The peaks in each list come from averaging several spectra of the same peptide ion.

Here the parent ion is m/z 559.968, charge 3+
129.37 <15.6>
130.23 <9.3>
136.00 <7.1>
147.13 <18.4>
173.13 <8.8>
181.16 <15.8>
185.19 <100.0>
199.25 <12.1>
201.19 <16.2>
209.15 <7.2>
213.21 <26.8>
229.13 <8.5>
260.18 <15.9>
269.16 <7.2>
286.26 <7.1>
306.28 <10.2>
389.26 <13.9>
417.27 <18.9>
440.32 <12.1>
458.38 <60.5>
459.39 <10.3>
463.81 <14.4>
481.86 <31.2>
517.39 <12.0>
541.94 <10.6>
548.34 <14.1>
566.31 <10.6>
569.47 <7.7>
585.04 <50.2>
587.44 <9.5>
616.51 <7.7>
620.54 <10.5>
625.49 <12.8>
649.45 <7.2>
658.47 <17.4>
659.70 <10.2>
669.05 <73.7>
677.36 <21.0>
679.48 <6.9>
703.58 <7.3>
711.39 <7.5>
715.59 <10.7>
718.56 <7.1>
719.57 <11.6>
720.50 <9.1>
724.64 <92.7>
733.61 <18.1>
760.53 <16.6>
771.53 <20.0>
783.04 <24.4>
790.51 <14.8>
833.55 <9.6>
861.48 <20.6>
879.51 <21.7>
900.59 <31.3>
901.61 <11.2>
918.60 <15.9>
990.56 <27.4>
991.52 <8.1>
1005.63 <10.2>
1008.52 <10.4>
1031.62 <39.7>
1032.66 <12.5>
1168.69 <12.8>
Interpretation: IVEPAHMELAEPTIK - firm, 99%
Mods: none
Matched intensity: 58%
Bond coverage: 14 of 14
Identified fragments:
147.13	y1
181.16	y3²⁺
185.19	a2
213.21	b2
260.18	y2
440.32	y4-H2O
458.38	y4
459.39	y4 13C
569.47	y5-H2O
585.04	y10²⁺
587.44	y5
620.54	y11²⁺
658.47	y6
669.05	y12²⁺
724.64	y13-H2O²⁺
733.61	y13²⁺
771.53	y7
783.04	y14²⁺
900.59	y8
901.61	y8 13C
1031.62	y9
1032.66	y9 13C
1168.69	y10

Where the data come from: organism=Zea mays. Acquired with HCD fragmentation. MS2 resolution: low (0.5 m/z tolerance).